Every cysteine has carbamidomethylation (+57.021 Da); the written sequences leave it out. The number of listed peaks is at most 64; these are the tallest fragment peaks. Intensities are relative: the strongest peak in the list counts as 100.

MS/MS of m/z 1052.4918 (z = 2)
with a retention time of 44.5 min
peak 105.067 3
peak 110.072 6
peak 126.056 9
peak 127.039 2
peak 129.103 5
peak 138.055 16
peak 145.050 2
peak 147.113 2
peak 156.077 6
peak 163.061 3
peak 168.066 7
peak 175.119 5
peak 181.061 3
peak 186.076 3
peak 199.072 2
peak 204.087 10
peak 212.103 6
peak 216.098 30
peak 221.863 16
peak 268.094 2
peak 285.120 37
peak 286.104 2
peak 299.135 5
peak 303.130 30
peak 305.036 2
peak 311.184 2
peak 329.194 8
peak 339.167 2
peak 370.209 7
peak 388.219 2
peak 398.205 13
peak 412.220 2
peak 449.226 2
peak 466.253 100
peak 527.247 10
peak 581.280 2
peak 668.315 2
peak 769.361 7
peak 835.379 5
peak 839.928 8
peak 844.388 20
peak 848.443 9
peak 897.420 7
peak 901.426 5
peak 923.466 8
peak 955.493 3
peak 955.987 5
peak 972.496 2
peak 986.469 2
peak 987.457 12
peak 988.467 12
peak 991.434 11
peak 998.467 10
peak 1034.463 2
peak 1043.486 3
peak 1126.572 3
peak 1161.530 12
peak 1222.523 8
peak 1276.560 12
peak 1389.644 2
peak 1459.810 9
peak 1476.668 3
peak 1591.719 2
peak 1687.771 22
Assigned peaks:
- 156.077: y1 +H
- 466.253: y4 +PGR
- 581.280: y5 +D
- 668.315: y6 +S
- 769.361: y7 +T
- 897.420: y8 +Q
- 998.467: y9 +T
- 1161.530: y10 +Y
- 1276.560: y11 +D
- 1389.644: y12 +L
- 1476.668: y13 +S
- 1687.771: y15 +PN
- 844.388: y15++
- 216.098: b2 +SQ
- 303.130: b3 +S
- 449.226: y4-NH3
- 835.379: y15-H2O++
- 199.072: b2-NH3
- 285.120: b3-H2O
- 286.104: b3-NH3
- 398.205: b4-H2O
- 1043.486: parent-NH3++
- 212.103: internal PN
- 299.135: internal PNS
- 311.184: internal PGR
- 412.220: internal SLPN
- 527.247: internal PNSLD
- 110.072: imm H
Proposed peptides:
1. SQSLPNSLDYTQTSDPGRH with an M+1 precursor | strong
Calculated monoisotopic mass: 2101.9665 Da; Share of listed intensity explained: 63%; Bond coverage: 14 of 18; From protein: Regulator of microtubule dynamics protein 3 (RMDN3, Q96TC7); Position in protein: 44-62; Precursor neutral mass: 2102.969 Da (M+1 peak); Order not shown by the fragments: S1-Q2, P5-N6, P16-R18

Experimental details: The sample was prepared from Homo sapiens. The sample: material: bladder tissue; method: LC-MS/MS, Q Exactive HF. Dissociation method: HCD.